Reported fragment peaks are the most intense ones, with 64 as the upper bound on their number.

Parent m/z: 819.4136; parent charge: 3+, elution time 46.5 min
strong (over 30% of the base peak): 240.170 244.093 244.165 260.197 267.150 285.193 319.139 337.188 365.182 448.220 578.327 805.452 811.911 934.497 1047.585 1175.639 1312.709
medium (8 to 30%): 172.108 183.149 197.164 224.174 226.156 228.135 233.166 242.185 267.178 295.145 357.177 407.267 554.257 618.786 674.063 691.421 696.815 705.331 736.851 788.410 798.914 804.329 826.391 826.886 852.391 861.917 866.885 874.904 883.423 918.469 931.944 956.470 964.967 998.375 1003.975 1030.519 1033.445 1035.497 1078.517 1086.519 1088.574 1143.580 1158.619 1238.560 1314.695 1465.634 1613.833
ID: [Carbamyl]-KINESTQNWHQLENIGNFIK
Estimated probability: 0.99
PTMs: carbamylation on the N-terminus; Formula: C108H166N32O34; Theoretical neutral mass: 2455.2244 Da; Precursor error: -2.2 ppm; Explained intensity: 46%; Backbone bonds with an ion: 12 of 19; Protein: Calponin-1 (CNN1, P51911); Position in protein: 74-93; Protein's organism: Homo sapiens; Neutral mass: 2455.219 Da
Peak identities:
578.327  y5
1047.585  y9
260.197  y2
934.497  y8
1312.709  y11
1175.639  y10
319.139  int(GNF)
805.452  y7
285.193  b2
874.904  b14-NH3^2
1158.619  y10-NH3
172.108  b1
1086.519  y18^2
357.177  int(INE)
826.886  b13^2 isotope
407.267  y3
696.815  b11-NH3^2
956.470  y16-NH3^2
267.178  b2-H2O
826.391  b13^2
242.185  y2-H2O
691.421  y6
964.967  y16^2
883.423  b14^2
705.331  b11^2

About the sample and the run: The sample is from Homo sapiens. The sample: material: lung tissue; clinical group: adjacent non-tumor lung; method: label-free LC-MS/MS, Q Exactive, basic reversed-phase fractionation; fraction: bRPLC fraction 08. Digestion protease: trypsin. Fragmented using HCD.